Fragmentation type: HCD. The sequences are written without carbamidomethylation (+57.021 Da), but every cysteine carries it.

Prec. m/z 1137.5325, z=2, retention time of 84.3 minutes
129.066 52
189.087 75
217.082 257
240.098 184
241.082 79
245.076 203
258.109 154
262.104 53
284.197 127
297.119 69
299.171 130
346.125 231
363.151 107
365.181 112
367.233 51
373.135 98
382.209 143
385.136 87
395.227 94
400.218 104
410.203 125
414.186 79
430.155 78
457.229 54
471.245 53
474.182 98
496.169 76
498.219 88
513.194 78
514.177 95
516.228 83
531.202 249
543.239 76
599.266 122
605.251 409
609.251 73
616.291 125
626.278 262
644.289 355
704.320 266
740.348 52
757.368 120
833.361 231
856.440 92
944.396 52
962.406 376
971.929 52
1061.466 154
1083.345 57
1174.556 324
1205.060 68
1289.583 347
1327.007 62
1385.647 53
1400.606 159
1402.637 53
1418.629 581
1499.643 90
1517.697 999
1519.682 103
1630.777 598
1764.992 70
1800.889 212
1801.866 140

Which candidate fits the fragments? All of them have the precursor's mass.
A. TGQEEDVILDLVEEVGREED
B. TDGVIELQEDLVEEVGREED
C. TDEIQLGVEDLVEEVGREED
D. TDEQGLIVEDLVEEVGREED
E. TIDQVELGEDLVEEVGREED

Candidate D. b and y ions matched: 7 for A, 10 for B, 13 for C, 18 for D and 9 for E.

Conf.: 0.99
Assigned peaks:
- a2+, 189.087
- b2+, 217.082
- internal EQ-H2O, 240.098
- y2-H2O+, 245.076
- internal EQ, 258.109
- internal GLI, 284.197
- internal QGL, 299.171
- b3+, 346.125
- internal DEQ, 373.135
- internal DEQG, 430.155
- internal IVED, 457.229
- internal LVEE, 471.245
- b4+, 474.182
- b5-H2O+, 513.194
- b5-NH3+, 514.177
- b5+, 531.202
- y5+, 605.251
- a6+, 616.291
- b6-H2O+, 626.278
- b6+, 644.289
- y6+, 704.320
- b7-NH3+, 740.348
- b7+, 757.368
- y7+, 833.361
- b8+, 856.440
- y8-H2O+, 944.396
- y8+, 962.406
- y9+, 1061.466
- y10+, 1174.556
- y11+, 1289.583
- y12-H2O+, 1400.606
- y12+, 1418.629
- y13+, 1517.697
- y14+, 1630.777
- y16+, 1800.889